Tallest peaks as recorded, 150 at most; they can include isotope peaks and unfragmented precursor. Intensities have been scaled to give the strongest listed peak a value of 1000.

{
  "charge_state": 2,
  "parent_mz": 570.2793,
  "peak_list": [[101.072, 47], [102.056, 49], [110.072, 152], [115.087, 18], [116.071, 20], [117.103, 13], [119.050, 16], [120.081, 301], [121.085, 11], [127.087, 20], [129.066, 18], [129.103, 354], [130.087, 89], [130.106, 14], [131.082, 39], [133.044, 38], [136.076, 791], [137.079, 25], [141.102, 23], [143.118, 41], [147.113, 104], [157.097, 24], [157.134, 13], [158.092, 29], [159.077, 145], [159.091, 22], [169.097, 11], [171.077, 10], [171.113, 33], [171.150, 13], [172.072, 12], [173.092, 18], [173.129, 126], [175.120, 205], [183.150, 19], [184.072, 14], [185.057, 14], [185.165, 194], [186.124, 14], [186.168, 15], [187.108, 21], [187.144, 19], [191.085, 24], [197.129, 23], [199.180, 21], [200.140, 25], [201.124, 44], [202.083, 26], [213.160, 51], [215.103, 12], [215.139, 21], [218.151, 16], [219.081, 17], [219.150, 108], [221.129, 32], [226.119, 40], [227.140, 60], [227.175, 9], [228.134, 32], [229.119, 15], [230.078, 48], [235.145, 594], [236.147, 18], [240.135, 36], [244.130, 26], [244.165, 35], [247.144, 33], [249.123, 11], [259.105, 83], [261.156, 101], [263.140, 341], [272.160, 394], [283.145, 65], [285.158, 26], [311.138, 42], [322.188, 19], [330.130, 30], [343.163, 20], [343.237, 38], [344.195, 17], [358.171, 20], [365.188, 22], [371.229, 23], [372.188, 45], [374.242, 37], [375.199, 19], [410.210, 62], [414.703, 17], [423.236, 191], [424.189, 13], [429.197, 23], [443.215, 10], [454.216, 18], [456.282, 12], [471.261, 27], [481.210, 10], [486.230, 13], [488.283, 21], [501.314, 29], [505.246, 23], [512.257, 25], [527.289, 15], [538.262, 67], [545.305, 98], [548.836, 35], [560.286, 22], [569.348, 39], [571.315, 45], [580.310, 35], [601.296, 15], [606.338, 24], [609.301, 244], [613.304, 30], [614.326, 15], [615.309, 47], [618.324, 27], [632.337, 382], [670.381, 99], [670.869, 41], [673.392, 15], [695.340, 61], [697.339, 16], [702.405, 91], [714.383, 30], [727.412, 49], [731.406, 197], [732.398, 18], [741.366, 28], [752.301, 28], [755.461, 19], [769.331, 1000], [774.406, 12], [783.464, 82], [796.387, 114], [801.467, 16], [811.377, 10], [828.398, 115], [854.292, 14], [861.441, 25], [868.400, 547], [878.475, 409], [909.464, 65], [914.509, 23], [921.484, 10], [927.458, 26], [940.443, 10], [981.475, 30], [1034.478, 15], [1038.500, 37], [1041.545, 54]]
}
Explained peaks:
175.120,y1
322.188,y2
423.236,y3
538.262,y4
609.301,y5
769.331,y6
868.400,y7
981.475,y8
1038.500,y9
159.077,b2
272.160,b3
371.229,b4
158.092,y1-NH3
752.301,y6-NH3
131.082,a2
244.165,a3
343.237,a4
120.081,immonium F
133.044,immonium C(cam)
121.085,immonium F iso1
Call: TGLVC(cam)ADTFR (prob. 99%)
Mods: carbamidomethylation on C5
Molecular formula: C48H78N14O16S
Calculated mass: 1138.5441 Da
Precursor mass error: -0.0 ppm
Matched intensity: 32%
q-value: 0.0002
Protein: Signal recognition particle 54 kDa protein (Tb11.02.3070, Q385M8)
Protein positions: 132-141
Protein's organism: Trypanosoma brucei
Precursor neutral mass: 1138.544 Da
Order not fixed by the main ion series: none

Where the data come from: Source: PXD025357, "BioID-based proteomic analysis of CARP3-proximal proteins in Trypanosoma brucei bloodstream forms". Organism of origin: Trypanosoma brucei. The sample: material: cells; time: bloodstream form. The digest was prepared with trypsin. Acquisition was done on Q Exactive. Processing: isotope clusters collapsed and converted to charge 1; other peaks left as measured.